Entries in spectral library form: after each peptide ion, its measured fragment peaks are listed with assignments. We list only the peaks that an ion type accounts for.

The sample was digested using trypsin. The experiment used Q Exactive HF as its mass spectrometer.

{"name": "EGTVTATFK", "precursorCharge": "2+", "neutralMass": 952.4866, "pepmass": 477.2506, "peakList": {"72.081": [1000, "imm V"], "74.061": [318, "imm T"], "84.045": [219, "imm E-H2O"], "84.081": [247, "imm K-NH3"], "102.055": [181, "a1"], "120.081": [268, "imm F"], "129.102": [361, "y1-H2O"], "130.086": [198, "y1-NH3"], "145.097": [53, "int TA-CO"], "147.113": [459, "y1"], "159.076": [69, "a2"], "169.061": [170, "b2-H2O"], "173.092": [120, "int TA"], "173.128": [268, "int TV-CO"], "183.113": [53, "int TV-H2O"], "187.071": [68, "b2"], "201.123": [122, "int TV"], "256.128": [112, "int TAT-H2O"], "270.108": [97, "b3-H2O"], "274.139": [110, "int TAT"], "276.171": [57, "y2-H2O"], "284.161": [27, "y5++"], "294.181": [380, "y2"], "395.229": [279, "y3"], "448.253": [53, "y4-H2O"], "466.265": [248, "y4"], "549.302": [62, "y5-H2O"], "567.314": [697, "y5"], "666.383": [107, "y6"]}}
Reliability: 99%

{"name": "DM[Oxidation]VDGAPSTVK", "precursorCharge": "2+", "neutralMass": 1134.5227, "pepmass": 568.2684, "peakList": {"84.081": [159, "imm K-NH3"], "129.102": [169, "y1-H2O"], "130.086": [99, "y1-NH3"], "147.112": [190, "y1"], "185.093": [84, "int PS"], "199.072": [126, "b2-CH4SO"], "263.069": [1000, "b2"], "268.127": [138, "int PST-H2O"], "286.141": [89, "int PST"], "531.314": [577, "y5"], "659.368": [391, "y7"], "774.393": [547, "y8"], "873.464": [202, "y9"]}}
Reliability: 99%